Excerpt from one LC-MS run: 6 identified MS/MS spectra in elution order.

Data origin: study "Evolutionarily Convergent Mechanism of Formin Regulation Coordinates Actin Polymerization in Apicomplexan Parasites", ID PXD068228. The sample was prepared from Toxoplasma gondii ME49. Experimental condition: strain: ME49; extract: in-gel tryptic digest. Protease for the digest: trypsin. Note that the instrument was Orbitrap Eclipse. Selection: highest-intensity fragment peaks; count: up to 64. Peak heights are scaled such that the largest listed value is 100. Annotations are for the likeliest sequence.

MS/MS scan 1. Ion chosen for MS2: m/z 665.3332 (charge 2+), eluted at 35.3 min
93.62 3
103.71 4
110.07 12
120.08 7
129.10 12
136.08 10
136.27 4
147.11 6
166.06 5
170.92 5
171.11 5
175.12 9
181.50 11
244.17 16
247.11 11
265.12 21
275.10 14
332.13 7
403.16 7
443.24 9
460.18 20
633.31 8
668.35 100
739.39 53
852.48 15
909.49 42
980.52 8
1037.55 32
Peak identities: 175.12 y(1), 443.24 y(5), 668.35 y(7), 739.39 y(8), 852.48 y(9), 909.49 y(10), 980.52 y(11), 1037.55 y(12), 275.10 b(2)-H2O, 332.13 b(3)-H2O, 403.16 b(4)-H2O, 460.18 b(5)-H2O, 265.12 a(2), 171.11 internal GL, 136.08 imm Y
Leading candidate: EYGAGLAPQGPGGR
Probability correct: 99%
Mass error: +3.4 ppm
Matched intensity: 77%
Observed mass: 1328.652 Da

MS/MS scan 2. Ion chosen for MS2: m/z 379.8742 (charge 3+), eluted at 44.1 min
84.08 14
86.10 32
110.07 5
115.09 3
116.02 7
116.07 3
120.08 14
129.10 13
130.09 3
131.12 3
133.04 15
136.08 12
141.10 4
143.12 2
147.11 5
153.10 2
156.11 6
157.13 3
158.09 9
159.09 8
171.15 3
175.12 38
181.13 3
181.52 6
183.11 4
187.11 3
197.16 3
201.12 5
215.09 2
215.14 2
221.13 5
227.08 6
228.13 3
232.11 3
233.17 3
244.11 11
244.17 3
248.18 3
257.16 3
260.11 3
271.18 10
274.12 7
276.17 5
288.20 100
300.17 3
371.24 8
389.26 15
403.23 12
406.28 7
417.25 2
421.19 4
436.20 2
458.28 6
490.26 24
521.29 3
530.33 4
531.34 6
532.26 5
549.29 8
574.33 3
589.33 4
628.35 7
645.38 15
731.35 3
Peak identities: 175.12 y(1), 288.20 y(2), 403.23 y(3), 490.26 y(4), 589.33 y(5), 276.17 b(2), 389.26 b(3), 549.29 b(4), 158.09 y(1)-NH3, 271.18 y(2)-NH3, 731.35 y(6)-H2O, 371.24 b(3)-H2O, 532.26 b(4)-NH3, 248.18 a(2), 521.29 a(4), 187.11 internal VS, 232.11 internal C(cam)V-CO, 260.11 internal C(cam)V, 274.12 internal IC(cam), 421.19 internal FIC(cam), 84.08 imm K-NH3, 86.10 imm L/I, 120.08 imm F, 133.04 imm C(cam)
Leading candidate: KFIC(cam)VSDLR
Probability correct: 99%
Mass error: -0.4 ppm
Matched intensity: 63%
Observed mass: 1136.601 Da

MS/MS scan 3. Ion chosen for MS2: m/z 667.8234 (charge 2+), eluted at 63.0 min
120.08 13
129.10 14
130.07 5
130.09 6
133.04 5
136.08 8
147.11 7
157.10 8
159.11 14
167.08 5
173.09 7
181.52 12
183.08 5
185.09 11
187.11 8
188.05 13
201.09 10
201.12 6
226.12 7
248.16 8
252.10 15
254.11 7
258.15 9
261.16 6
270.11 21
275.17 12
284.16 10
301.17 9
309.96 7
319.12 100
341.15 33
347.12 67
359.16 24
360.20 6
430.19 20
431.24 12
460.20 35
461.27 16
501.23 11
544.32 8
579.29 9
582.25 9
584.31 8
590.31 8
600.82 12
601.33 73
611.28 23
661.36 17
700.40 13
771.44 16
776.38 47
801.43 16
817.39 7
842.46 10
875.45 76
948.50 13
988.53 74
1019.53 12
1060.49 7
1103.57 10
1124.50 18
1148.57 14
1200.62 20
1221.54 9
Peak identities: 147.11 y(1), 275.17 y(2), 461.27 y(4), 590.31 y(5), 661.36 y(6), 776.38 y(7), 875.45 y(8), 988.53 y(9), 347.12 b(2), 460.20 b(3), 1060.49 b(9), 129.10 y(1)-H2O, 130.09 y(1)-NH3, 258.15 y(2)-NH3, 133.04 a(1), 319.12 a(2), 173.09 internal AE-CO, 183.08 internal AE-H2O, 201.09 internal AE
Leading candidate: C(cam)WLVDAESVQK
Probability correct: 99%
Mass error: -1.0 ppm
Matched intensity: 47%
Observed mass: 1333.632 Da
Probably mixed in: SVEAFEQIAAGGR [z=2] - 187.11 b(2), 431.24 y(5), 544.32 y(6), 801.43 y(8), 948.50 y(9), 1019.53 y(10), 1148.57 y(11)

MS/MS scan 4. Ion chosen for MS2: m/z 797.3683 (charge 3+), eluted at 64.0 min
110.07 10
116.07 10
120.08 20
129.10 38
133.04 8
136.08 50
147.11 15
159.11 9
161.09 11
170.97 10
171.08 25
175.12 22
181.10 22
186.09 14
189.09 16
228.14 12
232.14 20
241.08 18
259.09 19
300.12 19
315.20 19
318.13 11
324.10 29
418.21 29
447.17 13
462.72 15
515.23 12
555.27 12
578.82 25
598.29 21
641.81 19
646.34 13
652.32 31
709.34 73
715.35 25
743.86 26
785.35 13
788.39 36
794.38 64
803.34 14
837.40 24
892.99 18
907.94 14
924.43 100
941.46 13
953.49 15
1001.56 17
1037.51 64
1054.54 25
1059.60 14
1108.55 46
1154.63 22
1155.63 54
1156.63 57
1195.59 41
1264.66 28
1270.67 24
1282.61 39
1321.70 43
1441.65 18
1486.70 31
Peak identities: 175.12 y(1), 232.14 y(2), 181.10 y(3) 2+, 418.21 y(4), 555.27 y(5), 652.32 y(6), 709.34 y(7), 837.40 y(8), 924.43 y(9), 462.72 y(9) 2+, 1037.51 y(10), 1108.55 y(11), 1195.59 y(12), 598.29 y(12) 2+, 1282.61 y(13), 641.81 y(13) 2+, 715.35 y(14) 2+, 1486.70 y(15), 743.86 y(15) 2+, 794.38 y(16) 2+, 907.94 y(18) 2+, 189.09 b(2), 318.13 b(3), 447.17 b(4), 803.34 b(7), 171.08 b(2)-H2O, 300.12 b(3)-H2O, 161.09 a(2), 186.09 internal QG, 228.14 internal NL, 241.08 internal EE-H2O, 259.09 internal EE, 110.07 imm H, 120.08 imm F
Leading candidate: STEEENLTGFSSALSQGPHGEGR
Probability correct: 99%
Mass error: +2.0 ppm
Matched intensity: 60%
Observed mass: 2389.083 Da

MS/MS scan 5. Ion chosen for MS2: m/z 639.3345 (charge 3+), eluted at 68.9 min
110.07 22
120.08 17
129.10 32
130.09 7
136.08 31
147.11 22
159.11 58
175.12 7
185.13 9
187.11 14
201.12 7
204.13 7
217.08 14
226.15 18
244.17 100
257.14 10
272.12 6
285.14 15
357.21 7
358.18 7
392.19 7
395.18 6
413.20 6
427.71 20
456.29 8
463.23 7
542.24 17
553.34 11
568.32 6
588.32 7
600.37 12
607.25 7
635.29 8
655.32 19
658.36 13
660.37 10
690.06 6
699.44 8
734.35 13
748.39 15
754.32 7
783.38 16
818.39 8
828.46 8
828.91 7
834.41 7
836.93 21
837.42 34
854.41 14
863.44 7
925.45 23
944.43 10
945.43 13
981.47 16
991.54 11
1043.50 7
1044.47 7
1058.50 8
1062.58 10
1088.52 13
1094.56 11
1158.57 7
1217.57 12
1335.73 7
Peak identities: 147.11 y(1), 244.17 y(2), 600.37 y(5), 699.44 y(6), 991.54 y(8), 1062.58 y(9), 285.14 b(2), 413.20 b(3), 542.24 b(4), 655.32 b(5), 783.38 b(6), 392.19 b(6) 2+, 854.41 b(7), 427.71 b(7) 2+, 925.45 b(8), 463.23 b(8) 2+, 1088.52 b(9), 1217.57 b(10), 836.93 b(14) 2+, 129.10 y(1)-H2O, 130.09 y(1)-NH3, 226.15 y(2)-H2O, 395.18 b(3)-H2O, 257.14 a(2), 357.21 internal LKD, 456.29 internal VLKD, 110.07 imm H, 120.08 imm F, 136.08 imm Y, 837.42 b(14) 2+ 13C
Leading candidate: HFQELQAAYEVLKDPK
Probability correct: 99%
Mass error: -1.2 ppm
Matched intensity: 61%
Observed mass: 1914.982 Da

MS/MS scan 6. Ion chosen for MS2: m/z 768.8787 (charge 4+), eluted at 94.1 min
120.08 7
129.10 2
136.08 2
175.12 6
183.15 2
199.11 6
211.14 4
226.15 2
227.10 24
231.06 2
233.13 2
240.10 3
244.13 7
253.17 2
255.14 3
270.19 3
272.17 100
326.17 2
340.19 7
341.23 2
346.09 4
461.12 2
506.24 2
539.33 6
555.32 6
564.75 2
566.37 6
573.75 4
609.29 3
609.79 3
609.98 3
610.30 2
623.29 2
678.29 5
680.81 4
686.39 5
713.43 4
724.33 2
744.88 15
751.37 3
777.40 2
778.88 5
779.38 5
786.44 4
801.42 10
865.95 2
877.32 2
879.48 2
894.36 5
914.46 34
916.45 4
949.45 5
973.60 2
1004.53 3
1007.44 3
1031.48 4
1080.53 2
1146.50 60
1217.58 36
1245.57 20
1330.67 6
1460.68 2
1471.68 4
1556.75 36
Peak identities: 175.12 y(1), 272.17 y(2), 777.40 y(6), 949.45 y(8), 744.88 y(13) 2+, 865.95 y(15) 2+, 914.46 y(16) 2+, 609.98 y(16) 3+, 270.19 b(2), 341.23 b(3), 539.33 b(5), 686.39 b(6), 801.42 b(7), 916.45 b(8), 1031.48 b(9), 1146.50 b(10), 573.75 b(10) 2+, 1245.57 b(11), 623.29 b(11) 2+, 1471.68 b(13), 255.14 y(2)-NH3, 253.17 b(2)-NH3, 564.75 b(10)-H2O 2+, 1217.58 a(11), 183.15 internal IP-CO, 199.11 internal PT, 211.14 internal IP, 227.10 internal PE, 231.06 internal DD, 326.17 internal VPE, 340.19 internal PEI, 346.09 internal DDD, 461.12 internal DDDD, 506.24 internal DFSR, 120.08 imm F
Leading candidate: LRAPTFDDDDVPEIPLITDGDFSRDPR
Probability correct: 99%
Mass error: +0.7 ppm
Matched intensity: 75%
Observed mass: 3071.486 Da